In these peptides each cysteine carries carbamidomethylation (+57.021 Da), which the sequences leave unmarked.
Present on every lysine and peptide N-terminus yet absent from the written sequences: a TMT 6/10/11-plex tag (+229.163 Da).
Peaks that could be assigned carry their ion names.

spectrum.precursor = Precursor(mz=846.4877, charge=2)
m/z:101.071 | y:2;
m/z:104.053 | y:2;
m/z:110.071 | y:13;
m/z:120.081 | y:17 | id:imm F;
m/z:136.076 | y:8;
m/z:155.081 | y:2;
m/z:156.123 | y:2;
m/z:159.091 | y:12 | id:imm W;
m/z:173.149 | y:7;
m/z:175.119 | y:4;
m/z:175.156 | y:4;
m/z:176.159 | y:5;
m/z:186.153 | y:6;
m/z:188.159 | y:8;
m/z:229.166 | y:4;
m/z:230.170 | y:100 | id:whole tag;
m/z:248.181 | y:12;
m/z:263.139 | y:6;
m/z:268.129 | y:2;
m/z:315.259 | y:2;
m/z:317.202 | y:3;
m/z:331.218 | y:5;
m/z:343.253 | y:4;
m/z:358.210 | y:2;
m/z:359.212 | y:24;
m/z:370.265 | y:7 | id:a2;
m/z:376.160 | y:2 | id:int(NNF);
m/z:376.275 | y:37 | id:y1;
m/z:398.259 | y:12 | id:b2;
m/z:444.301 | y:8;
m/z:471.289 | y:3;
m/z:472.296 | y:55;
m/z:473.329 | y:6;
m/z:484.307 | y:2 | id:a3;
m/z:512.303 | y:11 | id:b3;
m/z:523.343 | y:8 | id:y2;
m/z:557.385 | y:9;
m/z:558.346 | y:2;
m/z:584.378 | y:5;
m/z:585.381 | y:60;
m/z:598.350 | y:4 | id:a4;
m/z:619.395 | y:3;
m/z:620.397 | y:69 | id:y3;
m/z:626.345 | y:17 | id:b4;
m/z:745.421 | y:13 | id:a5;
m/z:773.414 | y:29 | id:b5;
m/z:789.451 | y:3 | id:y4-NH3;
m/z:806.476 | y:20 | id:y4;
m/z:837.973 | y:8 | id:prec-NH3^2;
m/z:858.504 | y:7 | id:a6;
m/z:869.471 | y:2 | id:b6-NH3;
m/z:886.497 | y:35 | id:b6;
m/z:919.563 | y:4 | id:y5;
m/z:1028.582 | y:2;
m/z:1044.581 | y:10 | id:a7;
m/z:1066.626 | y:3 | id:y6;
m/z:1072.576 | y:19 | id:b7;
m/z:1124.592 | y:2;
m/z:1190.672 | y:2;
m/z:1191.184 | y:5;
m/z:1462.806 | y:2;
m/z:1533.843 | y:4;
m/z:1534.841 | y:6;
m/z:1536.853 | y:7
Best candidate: PANNFLWPFK
Confidence: 0.99
Modified residues: only the fixed ones; Formula: C78[13C]8H124N16[15N]2O17; Precursor error: +0.4 ppm; Bond coverage: 8 of 9; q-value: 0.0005; Species: Oreochromis niloticus; Measured neutral mass: 1690.961 Da

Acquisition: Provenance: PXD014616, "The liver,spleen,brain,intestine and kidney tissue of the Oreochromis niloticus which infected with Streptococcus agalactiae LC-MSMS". Organism: Oreochromis niloticus niloticus. Tissue lysis in urea/SDS, reduction, alkylation, trypsin digestion, TMT labelling, pooling, high-pH reversed-phase fractionation, then nanoLC C18 with Q Exactive MS/MS (m/z 350-1300). Experimental condition: fraction: 10. The proteins had been digested by trypsin. Which instrument and fragmentation? Q Exactive and HCD.